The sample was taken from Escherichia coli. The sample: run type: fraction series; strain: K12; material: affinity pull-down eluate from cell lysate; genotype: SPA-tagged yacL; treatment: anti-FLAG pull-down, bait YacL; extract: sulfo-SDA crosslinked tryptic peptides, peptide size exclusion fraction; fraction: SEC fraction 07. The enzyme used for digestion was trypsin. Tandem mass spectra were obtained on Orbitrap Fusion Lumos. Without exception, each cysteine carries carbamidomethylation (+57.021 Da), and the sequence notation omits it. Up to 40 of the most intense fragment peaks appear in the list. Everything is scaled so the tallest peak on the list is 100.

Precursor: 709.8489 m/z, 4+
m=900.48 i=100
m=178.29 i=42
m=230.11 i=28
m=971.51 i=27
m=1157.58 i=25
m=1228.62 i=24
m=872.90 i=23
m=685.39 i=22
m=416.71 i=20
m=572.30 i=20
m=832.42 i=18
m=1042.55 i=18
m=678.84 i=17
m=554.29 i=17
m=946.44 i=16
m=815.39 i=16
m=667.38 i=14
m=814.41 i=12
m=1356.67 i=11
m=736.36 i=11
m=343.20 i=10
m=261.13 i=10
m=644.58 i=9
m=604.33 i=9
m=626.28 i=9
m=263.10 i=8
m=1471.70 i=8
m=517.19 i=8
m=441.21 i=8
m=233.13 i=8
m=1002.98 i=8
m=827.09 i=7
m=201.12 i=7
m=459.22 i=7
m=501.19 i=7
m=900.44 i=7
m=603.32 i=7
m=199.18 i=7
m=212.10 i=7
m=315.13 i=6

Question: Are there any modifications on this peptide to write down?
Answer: Yep: oxidation on M8.

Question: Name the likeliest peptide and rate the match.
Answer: TQTGALIM[Oxidation]IFDSADGAADAAPAQAEEKK (confidence 99%)

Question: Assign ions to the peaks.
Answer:
| m/z | ion |
|---|---|
| 212.10 | b2-18 |
| 230.11 | b2 |
| 233.13 | int IM[Oxidation]-28 |
| 261.13 | int IM[Oxidation] |
| 263.10 | int FD |
| 315.13 | int ADGA |
| 343.20 | int TGAL |
| 441.21 | b5-18 |
| 459.22 | b5 |
| 554.29 | b6-18 |
| 572.30 | b6 |
| 604.33 | y5 |
| 626.28 | int PAQAEE |
| 667.38 | b7-18 |
| 678.84 | y14(2+) |
| 685.39 | b7 |
| 736.36 | y15(2+) |
| 814.41 | b8-18 |
| 815.39 | y17(2+) |
| 832.42 | b8 |
| 872.90 | y18(2+) |
| 900.48 | y8 |
| 946.44 | y19(2+) |
| 971.51 | y9 |
| 1002.98 | y20(2+) |
| 1042.55 | y10 |
| 1157.58 | y11 |
| 1228.62 | y12 |
| 1356.67 | y14 |
| 1471.70 | y15 |

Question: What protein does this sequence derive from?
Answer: Dihydrolipoyllysine-residue acetyltransferase component of pyruvate dehydrogenase complex (aceF, P06959), residues 65 to 92.